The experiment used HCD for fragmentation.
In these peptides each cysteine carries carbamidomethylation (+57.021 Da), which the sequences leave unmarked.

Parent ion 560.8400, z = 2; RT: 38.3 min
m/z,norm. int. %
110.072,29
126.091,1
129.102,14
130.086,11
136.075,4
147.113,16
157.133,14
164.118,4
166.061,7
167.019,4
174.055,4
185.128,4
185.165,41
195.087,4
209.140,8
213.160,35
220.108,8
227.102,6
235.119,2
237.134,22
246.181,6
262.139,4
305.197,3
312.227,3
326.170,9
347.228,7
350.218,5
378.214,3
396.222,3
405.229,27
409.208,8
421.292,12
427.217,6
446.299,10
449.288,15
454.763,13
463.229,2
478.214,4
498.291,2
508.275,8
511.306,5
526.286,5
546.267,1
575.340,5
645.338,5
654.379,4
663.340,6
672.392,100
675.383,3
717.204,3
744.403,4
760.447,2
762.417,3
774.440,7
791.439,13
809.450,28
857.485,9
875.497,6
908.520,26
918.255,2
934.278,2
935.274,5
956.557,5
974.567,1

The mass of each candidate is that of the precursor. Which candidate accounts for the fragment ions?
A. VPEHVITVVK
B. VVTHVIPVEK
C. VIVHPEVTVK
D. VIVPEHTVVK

C, which is VIVHPEVTVK.

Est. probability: 99%
Annotated peaks: 110.072 -> immonium H | 129.102 -> y1-H2O | 130.086 -> y1-NH3 | 147.113 -> y1 | 185.165 -> a2 | 209.140 -> internal VH-CO | 213.160 -> b2 | 227.102 -> internal PE | 235.119 -> internal HP | 237.134 -> internal VH | 246.181 -> y2 | 312.227 -> b3 | 326.170 -> internal PEV | 347.228 -> y3 | 350.218 -> internal IVH | 396.222 -> y7-H2O++ | 405.229 -> y7++ | 421.292 -> a4 | 427.217 -> internal PEVT | 446.299 -> y4 | 449.288 -> b4 | 454.763 -> y8++ | 463.229 -> internal VHPE | 511.306 -> y9++ | 526.286 -> internal PEVTV | 575.340 -> y5 | 654.379 -> y6-H2O | 672.392 -> y6 | 675.383 -> b6 | 791.439 -> y7-H2O | 809.450 -> y7 | 857.485 -> b8-H2O | 875.497 -> b8 | 908.520 -> y8 | 956.557 -> b9-H2O | 974.567 -> b9